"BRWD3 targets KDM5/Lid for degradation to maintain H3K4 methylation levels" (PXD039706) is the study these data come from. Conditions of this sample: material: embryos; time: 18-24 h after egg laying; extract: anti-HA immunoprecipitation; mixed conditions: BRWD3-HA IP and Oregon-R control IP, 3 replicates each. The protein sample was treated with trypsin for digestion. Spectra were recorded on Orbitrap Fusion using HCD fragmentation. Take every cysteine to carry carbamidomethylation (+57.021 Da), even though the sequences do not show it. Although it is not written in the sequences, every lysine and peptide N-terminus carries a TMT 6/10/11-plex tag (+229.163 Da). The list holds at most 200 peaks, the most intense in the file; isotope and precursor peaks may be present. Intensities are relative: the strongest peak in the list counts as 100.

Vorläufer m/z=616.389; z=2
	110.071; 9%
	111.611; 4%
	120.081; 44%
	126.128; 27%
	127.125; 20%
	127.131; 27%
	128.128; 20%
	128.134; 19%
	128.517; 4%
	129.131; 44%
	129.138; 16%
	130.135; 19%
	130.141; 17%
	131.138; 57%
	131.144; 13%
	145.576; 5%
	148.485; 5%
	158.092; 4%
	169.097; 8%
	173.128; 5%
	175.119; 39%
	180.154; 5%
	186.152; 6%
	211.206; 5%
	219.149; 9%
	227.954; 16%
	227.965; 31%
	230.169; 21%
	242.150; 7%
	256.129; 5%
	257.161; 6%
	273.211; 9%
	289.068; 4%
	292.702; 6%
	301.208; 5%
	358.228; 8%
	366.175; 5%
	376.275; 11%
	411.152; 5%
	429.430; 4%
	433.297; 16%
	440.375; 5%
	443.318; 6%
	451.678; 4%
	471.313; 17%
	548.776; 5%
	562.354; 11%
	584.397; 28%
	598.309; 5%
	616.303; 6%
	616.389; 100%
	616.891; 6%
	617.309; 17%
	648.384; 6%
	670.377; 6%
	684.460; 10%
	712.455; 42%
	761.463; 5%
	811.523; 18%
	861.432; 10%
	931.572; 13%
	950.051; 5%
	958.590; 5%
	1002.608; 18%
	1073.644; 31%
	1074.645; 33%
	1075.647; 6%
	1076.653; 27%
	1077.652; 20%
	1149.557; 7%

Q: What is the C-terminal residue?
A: It is arginine (R).

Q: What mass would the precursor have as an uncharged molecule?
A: 1230.763 Da, which is the difference m/z − 1.00728 multiplied by 2.

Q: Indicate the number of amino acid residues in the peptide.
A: The peptide has 9 residues.

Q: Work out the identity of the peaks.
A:
- y1 +R, 175.119
- y5, 648.384
- y6 +L, 761.463
- y8 +GL, 931.572
- b1 +A, 301.208
- b2 +G, 358.228
- b3 +L, 471.313
- b4 +L, 584.397
- b5 +Q, 712.455
- b6 +V, 811.523
- b7 +F, 958.590
- y1-NH3, 158.092
- y2-NH3, 257.161
- a1, 273.211
- a3, 443.318
- a5, 684.460
- parent++, 616.389
- internal LQ, 242.150
- Imm-F, 120.081
- tag ion, 230.169
- reporter, 126.128
- reporter, 127.125
- reporter, 127.131
- reporter, 128.128
- reporter, 128.134
- reporter, 129.131
- reporter, 129.138
- reporter, 130.135
- reporter, 130.141
- reporter, 131.138
- reporter, 131.144
- parent++ M+1, 616.891

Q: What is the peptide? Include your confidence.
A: AGLLQVFVR
Conf.: secure, 99%

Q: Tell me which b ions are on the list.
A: b1, b2, b3, b4, b5, b6 and b7.

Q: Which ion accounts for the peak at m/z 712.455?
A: The annotation at m/z 712.455 is b5, which stands for the first 5 residues (AGLLQ), charge 1+.

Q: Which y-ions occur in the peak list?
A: y1, y5, y6 and y8.